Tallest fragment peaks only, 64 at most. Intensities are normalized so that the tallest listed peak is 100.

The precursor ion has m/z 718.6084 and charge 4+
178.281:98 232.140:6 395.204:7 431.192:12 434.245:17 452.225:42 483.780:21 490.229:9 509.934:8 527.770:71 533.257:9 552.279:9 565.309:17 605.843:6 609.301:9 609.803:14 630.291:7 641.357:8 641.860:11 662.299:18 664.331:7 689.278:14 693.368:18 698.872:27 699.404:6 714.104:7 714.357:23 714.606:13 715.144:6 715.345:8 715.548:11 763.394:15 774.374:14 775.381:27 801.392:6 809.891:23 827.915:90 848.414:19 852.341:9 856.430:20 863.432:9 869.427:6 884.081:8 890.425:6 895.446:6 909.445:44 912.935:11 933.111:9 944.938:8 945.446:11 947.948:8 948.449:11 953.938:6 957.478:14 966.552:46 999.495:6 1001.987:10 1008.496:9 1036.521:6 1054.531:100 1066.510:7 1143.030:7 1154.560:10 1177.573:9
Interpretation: [Acetyl]-IYMDRPLSQAESDRLMSFVSAEKR, probability 60%
Explained peaks:
  527.77 y9++
  552.28 y14+++
  609.30 b10++
  714.10 p-H2O++++
  714.36 p-NH3++++
  714.61 p-NH3++++ iso1
  763.39 y13++
  827.92 y14++
  863.43 y15++
  909.45 b15++
  1036.52 y9-H2O
  1054.53 y9

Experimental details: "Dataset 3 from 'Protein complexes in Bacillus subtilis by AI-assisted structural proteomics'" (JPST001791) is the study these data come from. Sampled organism(s): Bacillus subtilis subsp. subtilis str. 168. Cells crosslinked in suspension with DSSO, lysed; soluble proteome fractionated by protein SEC into pools; tryptic digestion; crosslinked peptides enriched by SCX and separated by peptide SEC; Orbitrap Fusion Lumos or Q Exactive HF LC-MS/MS. The sample: strain: 168; material: cells, soluble proteome; treatment: in-cell crosslinking with DSSO; extract: crosslinked peptides enriched by cation exchange and size exclusion chromatography. For digestion, trypsin was used. Which instrument? Orbitrap Fusion Lumos.